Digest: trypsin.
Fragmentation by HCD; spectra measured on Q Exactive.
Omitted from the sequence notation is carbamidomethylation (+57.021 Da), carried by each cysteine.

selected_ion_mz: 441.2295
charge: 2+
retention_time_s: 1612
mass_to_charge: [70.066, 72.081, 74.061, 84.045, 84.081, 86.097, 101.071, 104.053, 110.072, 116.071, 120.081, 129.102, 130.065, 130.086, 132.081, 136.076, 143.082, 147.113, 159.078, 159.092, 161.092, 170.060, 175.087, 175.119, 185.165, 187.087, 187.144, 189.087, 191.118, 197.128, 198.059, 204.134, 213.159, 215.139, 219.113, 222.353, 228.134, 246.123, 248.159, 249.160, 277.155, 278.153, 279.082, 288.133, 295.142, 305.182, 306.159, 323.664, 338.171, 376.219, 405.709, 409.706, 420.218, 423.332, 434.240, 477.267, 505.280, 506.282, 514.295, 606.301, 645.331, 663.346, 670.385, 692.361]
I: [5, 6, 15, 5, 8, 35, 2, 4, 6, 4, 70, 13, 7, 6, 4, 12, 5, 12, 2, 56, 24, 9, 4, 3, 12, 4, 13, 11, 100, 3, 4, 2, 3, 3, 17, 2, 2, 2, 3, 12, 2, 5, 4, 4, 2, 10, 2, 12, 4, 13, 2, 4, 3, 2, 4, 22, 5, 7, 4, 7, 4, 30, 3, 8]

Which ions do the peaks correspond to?
191.118 -> a(2) | 120.081 -> imm F | 159.092 -> imm W | 663.346 -> y(6) | 477.267 -> y(5) | 219.113 -> b(2) | 74.061 -> imm T | 376.219 -> y(4) | 129.102 -> y(1)-H2O | 323.664 -> y(6)-NH3++ | 147.113 -> y(1) | 305.182 -> y(3) | 84.081 -> imm K-NH3 | 130.086 -> y(1)-NH3 | 645.331 -> y(6)-H2O | 288.133 -> internal WT | 248.159 -> y(2) | 405.709 -> y(7)++ | 159.078 -> internal GT

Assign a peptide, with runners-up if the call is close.
AFWTAGTK, probability 0.99

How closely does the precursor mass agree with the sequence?
Theoretical m/z 441.2294; mass error +0.2 ppm.

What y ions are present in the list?
y1, y2, y3, y4, y5, y6 and y7.